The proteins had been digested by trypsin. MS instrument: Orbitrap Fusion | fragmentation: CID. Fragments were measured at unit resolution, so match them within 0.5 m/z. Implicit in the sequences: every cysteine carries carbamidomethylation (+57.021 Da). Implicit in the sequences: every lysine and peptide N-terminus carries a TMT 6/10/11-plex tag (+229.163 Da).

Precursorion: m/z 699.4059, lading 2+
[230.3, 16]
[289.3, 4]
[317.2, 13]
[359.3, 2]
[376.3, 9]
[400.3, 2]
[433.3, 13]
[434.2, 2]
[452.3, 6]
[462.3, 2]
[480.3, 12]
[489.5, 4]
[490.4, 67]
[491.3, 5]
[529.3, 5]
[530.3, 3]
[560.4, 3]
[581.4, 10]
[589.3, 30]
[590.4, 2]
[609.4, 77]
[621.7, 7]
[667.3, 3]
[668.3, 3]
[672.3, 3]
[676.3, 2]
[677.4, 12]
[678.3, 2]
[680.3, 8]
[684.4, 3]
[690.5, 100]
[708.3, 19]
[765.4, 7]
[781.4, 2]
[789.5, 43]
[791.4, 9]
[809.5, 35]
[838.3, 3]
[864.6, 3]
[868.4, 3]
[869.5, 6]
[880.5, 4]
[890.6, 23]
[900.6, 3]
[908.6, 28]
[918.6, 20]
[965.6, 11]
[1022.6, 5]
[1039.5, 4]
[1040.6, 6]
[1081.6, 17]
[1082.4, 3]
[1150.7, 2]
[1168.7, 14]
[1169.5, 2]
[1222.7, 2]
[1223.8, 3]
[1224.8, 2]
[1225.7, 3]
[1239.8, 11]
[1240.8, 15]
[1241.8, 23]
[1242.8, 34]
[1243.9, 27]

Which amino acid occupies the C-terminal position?
Lysine [K].

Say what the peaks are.
376.3: y(1), 433.3: y(2), 490.4: y(3), 589.3: y(4), 789.5: y(6), 918.6: y(7), 1081.6: y(8), 317.2: b(1), 480.3: b(2), 609.4: b(3), 708.3: b(4), 809.5: b(5), 908.6: b(6), 965.6: b(7), 1022.6: b(8), 359.3: y(1)-17, 900.6: y(7)-18, 462.3: b(2)-18, 791.4: b(5)-18, 890.6: b(6)-18, 289.3: a(1), 452.3: a(2), 581.4: a(3), 880.5: a(6), 434.2: y(2)+i, 491.3: y(3)+i, 590.4: y(4)+i

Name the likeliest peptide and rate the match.
SYEVTVGGK
Estimated confidence: 99%